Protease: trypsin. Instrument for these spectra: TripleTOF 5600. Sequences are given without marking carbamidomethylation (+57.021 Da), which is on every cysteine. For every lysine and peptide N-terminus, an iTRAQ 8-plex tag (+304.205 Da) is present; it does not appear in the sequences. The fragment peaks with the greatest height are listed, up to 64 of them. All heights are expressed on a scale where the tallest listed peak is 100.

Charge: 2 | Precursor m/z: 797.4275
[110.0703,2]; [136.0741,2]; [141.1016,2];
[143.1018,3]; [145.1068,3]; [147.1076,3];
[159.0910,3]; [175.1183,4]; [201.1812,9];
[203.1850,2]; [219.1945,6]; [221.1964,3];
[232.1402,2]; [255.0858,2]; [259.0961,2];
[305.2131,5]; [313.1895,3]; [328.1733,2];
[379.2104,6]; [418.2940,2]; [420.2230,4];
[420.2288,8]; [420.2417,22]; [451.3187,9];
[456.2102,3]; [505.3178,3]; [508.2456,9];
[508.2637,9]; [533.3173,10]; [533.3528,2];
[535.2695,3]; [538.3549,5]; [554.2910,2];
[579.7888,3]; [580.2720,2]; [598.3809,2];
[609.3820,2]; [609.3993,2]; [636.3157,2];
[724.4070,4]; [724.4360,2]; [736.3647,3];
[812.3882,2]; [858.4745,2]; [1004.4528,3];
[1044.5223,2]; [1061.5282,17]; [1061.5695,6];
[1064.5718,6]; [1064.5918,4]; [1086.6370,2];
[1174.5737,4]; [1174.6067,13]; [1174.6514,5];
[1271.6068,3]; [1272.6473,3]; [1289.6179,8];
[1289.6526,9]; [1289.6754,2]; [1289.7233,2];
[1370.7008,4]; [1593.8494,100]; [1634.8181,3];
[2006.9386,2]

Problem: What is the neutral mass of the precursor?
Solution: 1592.840 Da, i.e. (m/z − 1.00728) × 2.

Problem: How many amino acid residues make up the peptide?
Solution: 11 residues in total.

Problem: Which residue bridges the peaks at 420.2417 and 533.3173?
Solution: The gap equals 113.0756 and corresponds to leucine or isoleucine (L/I), which has a residue mass of 113.0841.

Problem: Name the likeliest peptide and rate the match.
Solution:
1. DLPVELDEFGR (firm, 99%)

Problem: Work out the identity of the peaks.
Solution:
mz,ion
175.1183,y1
232.1402,y2
379.2104,y3
508.2456,y4
736.3647,y6
1061.5282,y9
1174.6067,y10
420.2417,b1
533.3173,b2
858.4745,b5
1593.8494,precursor
305.2131,cleaved tag

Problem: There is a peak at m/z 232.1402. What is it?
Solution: m/z 232.1402 is labelled y2, which refers to the last 2 residues (GR), charge 1+.

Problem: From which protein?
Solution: GCF C-terminal domain-containing protein (Ahy_A06g030907, A0A445CXS5), residues 547 to 557 (shared; other genes: 1).

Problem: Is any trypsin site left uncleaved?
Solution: No site was missed.

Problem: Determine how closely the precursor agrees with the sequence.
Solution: The calculated m/z comes out at 797.4249, for an error of +3.2 ppm.